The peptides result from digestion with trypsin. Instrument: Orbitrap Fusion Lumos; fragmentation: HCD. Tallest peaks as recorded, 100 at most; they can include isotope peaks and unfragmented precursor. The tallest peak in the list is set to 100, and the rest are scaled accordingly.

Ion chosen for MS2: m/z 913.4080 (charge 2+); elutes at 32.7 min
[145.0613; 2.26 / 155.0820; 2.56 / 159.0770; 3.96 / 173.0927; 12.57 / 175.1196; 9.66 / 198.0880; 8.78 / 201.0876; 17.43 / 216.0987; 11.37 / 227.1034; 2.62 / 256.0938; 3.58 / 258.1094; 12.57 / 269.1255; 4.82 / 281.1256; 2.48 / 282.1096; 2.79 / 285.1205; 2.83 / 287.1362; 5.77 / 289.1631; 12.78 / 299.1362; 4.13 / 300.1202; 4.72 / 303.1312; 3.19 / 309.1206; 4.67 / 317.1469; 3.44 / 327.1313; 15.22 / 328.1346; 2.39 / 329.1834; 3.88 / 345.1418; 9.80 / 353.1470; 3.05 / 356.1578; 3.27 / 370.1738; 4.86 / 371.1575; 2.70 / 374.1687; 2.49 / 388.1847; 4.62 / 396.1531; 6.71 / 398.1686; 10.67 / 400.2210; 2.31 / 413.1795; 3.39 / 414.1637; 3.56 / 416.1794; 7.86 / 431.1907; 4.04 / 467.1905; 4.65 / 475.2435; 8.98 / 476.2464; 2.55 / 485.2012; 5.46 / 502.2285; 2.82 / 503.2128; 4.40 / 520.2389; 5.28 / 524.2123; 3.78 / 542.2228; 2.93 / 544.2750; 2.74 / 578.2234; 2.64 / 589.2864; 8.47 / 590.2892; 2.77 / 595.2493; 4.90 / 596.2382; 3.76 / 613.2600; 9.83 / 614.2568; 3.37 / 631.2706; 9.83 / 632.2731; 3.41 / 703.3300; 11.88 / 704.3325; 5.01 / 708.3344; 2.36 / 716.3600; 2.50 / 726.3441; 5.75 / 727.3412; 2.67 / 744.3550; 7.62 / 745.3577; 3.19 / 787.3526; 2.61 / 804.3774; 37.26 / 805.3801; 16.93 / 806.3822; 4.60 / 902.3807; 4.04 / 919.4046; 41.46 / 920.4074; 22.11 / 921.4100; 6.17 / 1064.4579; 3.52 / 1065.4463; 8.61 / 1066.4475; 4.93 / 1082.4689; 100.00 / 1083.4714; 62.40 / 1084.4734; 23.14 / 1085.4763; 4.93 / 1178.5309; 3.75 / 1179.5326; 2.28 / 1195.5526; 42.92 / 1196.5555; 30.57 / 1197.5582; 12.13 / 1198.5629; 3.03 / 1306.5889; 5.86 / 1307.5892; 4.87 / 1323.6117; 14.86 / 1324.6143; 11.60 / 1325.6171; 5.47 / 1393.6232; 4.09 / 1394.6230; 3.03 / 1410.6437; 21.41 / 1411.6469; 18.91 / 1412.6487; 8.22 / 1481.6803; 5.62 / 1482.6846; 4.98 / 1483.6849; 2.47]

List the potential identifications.
1. AEGSASQIYDTNNWNR: very strong, 99%

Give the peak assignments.
145.0613 (internal GS), 159.0770 (internal SA), 173.0927 (a2), 175.1196 (y1), 198.0880 (internal SQ-H2O), 201.0876 (b2), 216.0987 (internal SQ), 258.1094 (b3), 269.1255 (internal ASQ-H2O), 287.1362 (internal ASQ), 289.1631 (y2), 303.1312 (internal GSAS), 317.1469 (a4), 327.1313 (b4-H2O), 328.1346 (b4-H2O isotope), 329.1834 (internal SQI), 345.1418 (b4), 374.1687 (internal SASQ), 388.1847 (a5), 398.1686 (b5-H2O), 400.2210 (internal ASQI), 416.1794 (b5), 475.2435 (y3), 476.2464 (y3 isotope), 485.2012 (b6-H2O), 503.2128 (b6), 520.2389 (internal QIYD), 589.2864 (y4), 590.2892 (y4 isotope), 613.2600 (b7-H2O), 631.2706 (b7), 632.2731 (b7 isotope), 703.3300 (y5), 704.3325 (y5 isotope), 716.3600 (a8), 726.3441 (b8-H2O), 727.3412 (b8-H2O isotope), 744.3550 (b8), 745.3577 (b8 isotope), 787.3526 (y6-NH3), 804.3774 (y6), 805.3801 (y6 isotope), 806.3822 (y6 2nd isotope), 902.3807 (y7-NH3), 919.4046 (y7), 920.4074 (y7 isotope), 921.4100 (y7 2nd isotope), 1064.4579 (y8-H2O), 1065.4463 (y8-NH3), 1066.4475 (y8-NH3 isotope), 1082.4689 (y8), 1083.4714 (y8 isotope), 1084.4734 (y8 2nd isotope), 1085.4763 (y8 3rd isotope), 1178.5309 (y9-NH3), 1179.5326 (y9-NH3 isotope), 1195.5526 (y9), 1196.5555 (y9 isotope), 1197.5582 (y9 2nd isotope), 1198.5629 (y9 3rd isotope), 1306.5889 (y10-NH3), 1307.5892 (y10-NH3 isotope), 1323.6117 (y10), 1324.6143 (y10 isotope), 1325.6171 (y10 2nd isotope), 1393.6232 (y11-NH3), 1394.6230 (y11-NH3 isotope), 1410.6437 (y11), 1411.6469 (y11 isotope), 1412.6487 (y11 2nd isotope), 1481.6803 (y12), 1482.6846 (y12 isotope), 1483.6849 (y12 2nd isotope)